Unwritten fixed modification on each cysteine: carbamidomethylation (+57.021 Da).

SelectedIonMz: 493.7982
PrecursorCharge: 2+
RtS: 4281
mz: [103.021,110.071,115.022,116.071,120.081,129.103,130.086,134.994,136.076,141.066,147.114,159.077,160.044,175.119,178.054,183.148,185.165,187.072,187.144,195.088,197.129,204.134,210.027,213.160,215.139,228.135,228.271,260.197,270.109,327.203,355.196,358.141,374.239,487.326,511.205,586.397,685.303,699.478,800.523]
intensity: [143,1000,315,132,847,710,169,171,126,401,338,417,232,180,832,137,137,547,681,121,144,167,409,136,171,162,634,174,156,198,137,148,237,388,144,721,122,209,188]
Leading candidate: GETIVINLK
Assignment confidence: 99%
Runners-up: none close
Modifications: none
Monoisotopic mass: 985.5808 Da
Error: +1.1 ppm
Intensity explained: 36%
Bond coverage: 7 of 8
Order not shown by the fragments: G1-E2
Peak assignments:
| m/z | ion |
|---|---|
| 147.114 | y1 |
| 260.197 | y2 |
| 374.239 | y3 |
| 487.326 | y4 |
| 586.397 | y5 |
| 699.478 | y6 |
| 800.523 | y7 |
| 187.072 | b2 |
| 129.103 | y1-H2O |
| 130.086 | y1-NH3 |
| 270.109 | b3-H2O |
| 159.077 | a2 |
| 327.203 | internal VIN |

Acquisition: The material is from Temnothorax nylanderi. Cleaved with trypsin. Which instrument and fragmentation? Q Exactive HF and HCD.